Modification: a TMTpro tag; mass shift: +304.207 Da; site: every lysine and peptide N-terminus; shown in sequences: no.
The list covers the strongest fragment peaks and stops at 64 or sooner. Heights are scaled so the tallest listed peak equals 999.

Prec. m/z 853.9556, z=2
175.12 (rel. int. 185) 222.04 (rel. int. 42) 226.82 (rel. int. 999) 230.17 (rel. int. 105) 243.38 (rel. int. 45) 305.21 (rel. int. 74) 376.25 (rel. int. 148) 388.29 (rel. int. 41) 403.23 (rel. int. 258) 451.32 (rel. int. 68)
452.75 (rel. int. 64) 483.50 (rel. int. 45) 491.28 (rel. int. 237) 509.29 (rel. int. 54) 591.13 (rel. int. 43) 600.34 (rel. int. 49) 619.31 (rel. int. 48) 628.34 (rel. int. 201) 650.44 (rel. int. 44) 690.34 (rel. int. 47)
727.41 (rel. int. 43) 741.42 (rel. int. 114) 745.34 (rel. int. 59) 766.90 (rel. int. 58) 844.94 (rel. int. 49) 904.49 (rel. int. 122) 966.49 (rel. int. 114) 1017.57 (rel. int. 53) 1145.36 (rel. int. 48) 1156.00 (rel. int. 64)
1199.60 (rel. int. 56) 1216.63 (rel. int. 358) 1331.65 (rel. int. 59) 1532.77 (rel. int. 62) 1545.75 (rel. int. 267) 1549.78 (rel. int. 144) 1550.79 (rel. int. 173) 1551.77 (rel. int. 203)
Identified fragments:
175.12 y1
403.23 y3
619.31 y5
690.34 y6
966.49 y8
1216.63 y10
1331.65 y11
376.25 b1
491.28 b2
628.34 b3
741.42 b4
904.49 b5
1017.57 b6
509.29 b6^2
1532.77 b11
766.90 b11^2
1199.60 y10-17
600.34 a3
844.94 p-18^2
305.21 intact tag
Peptide call: ADHIYLATDLDR
How sure: very high, 99%
Alternatives: none
Mods: only the fixed ones
Formula: C69[13C]7H120N18[15N]2O24
Calculated mass: 1705.8960 Da
Intensity explained: 48%
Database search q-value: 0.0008
Precursor neutral mass: 1705.897 Da

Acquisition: The proteins had been digested by trypsin. For these measurements the instrument was Orbitrap Fusion Lumos.